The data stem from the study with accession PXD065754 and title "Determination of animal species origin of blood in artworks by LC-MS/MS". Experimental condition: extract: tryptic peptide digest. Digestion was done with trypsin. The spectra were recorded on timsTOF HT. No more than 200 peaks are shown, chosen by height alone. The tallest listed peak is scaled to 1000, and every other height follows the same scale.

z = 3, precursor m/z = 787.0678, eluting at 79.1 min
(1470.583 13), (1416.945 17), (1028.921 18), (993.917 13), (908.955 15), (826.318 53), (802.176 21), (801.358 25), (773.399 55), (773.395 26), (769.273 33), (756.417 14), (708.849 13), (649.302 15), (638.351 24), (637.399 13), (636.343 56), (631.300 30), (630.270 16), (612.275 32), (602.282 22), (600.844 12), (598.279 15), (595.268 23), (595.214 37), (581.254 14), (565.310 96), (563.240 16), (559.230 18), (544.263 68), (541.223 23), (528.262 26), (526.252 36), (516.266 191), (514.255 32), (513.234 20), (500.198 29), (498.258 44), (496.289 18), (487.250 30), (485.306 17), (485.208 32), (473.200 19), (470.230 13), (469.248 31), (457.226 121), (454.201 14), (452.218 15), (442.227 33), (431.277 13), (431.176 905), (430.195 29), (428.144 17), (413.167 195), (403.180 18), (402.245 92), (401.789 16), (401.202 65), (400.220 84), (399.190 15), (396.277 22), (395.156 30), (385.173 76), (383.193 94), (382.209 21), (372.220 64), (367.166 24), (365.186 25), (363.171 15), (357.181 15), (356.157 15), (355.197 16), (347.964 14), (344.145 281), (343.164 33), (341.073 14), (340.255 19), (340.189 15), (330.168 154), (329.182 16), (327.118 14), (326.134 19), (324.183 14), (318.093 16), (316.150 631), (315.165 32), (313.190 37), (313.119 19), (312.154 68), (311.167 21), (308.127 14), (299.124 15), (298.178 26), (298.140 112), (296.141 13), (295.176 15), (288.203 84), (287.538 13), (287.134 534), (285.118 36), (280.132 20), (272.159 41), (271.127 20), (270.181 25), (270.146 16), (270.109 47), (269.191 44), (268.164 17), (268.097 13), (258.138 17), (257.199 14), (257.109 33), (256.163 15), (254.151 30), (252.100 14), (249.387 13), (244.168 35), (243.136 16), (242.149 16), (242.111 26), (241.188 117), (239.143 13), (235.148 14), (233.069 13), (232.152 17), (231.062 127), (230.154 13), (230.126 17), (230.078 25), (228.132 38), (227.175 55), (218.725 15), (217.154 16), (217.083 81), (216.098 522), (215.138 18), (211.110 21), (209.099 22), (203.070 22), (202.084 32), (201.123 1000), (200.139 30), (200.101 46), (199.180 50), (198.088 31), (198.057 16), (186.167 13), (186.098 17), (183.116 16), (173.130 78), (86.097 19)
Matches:
* SLDN[Deamidated]ISQALSELSNLHAYNLR, probability 98%
Modifications: deamidation on N4
Theoretical neutral mass: 2358.1816 Da
Precursor error: +0.0 ppm
Backbone bonds with an ion: 10 of 20
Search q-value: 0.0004
Measured neutral mass: 2358.182 Da
Order not shown by the fragments: S1-L2, Q7-L15, L20-R21
Fragment matches: y2 = 288.20, y3 = 402.25, y4 = 565.31, y5 = 636.34, y6 = 773.40, b2 = 201.12, b3 = 316.15, b4 = 431.18, b5 = 544.26, b6 = 631.30, b2-H2O = 183.12, b3-H2O = 298.14, b4-H2O = 413.17, b5-H2O = 526.25, a2 = 173.13, a4 = 403.18, a5 = 516.27, int(SQ-H2O) = 198.09, int(QA) = 200.10, int(NL-CO) = 200.14, int(SN) = 202.08, int(SQ) = 216.10, int(SE) = 217.08, int(NL) = 228.13, int(DN[Deamidated]) = 231.06, int(ALS-H2O) = 254.15, int(ALS) = 272.16, int(SQA) = 287.13, int(LSE-H2O) = 312.15, int(LSN) = 315.17, int(ISQ) = 329.18, int(LSE) = 330.17, int(LDN[Deamidated]) = 344.15, int(ISQA) = 400.22, int(ALSE) = 401.20, int(LDN[Deamidated]I) = 457.23, imm L/I = 86.10